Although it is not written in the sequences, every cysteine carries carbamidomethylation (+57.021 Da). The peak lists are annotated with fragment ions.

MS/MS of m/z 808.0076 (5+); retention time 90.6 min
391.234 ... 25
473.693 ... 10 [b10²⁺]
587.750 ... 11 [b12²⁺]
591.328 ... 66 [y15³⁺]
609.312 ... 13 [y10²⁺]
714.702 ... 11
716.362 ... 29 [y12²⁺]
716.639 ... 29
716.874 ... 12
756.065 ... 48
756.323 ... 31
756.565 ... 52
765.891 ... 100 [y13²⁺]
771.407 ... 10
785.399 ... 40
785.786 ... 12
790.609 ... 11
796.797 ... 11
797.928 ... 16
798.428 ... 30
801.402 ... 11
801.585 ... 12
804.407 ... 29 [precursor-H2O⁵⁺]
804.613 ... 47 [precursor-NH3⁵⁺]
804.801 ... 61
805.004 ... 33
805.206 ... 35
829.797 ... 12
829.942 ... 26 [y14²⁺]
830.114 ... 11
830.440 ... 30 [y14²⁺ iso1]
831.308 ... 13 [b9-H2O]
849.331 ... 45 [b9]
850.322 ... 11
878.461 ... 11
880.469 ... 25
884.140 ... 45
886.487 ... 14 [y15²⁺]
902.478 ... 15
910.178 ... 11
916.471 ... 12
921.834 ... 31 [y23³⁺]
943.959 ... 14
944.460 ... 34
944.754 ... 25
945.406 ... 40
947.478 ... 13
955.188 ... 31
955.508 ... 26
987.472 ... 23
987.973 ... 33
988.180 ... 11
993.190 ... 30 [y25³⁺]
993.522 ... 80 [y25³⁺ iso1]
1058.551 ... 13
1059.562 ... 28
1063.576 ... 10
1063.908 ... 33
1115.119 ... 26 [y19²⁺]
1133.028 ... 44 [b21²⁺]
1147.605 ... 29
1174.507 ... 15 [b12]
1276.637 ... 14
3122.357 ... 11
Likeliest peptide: GGSDDSSKDPIDVNYEKLKTDIKVVDRDSEEAEIIR
Estimated confidence: 90%
Mods: none; Elemental formula: C170H279N47O66; Precursor error: +2.4 ppm; Matched intensity: 39%; Protein's organism: Homo sapiens; Order not fixed by the main ion series: G1-D9, N14-K17, L18-D21, V25-D26, R27-R36

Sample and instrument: Source species: Homo sapiens. Sample conditions: treatment: SP1 motif DNA; method: label-free; reduction/alkylation: DTT and iodoacetamide. Digestion enzyme: trypsin. Fragmentation method: HCD.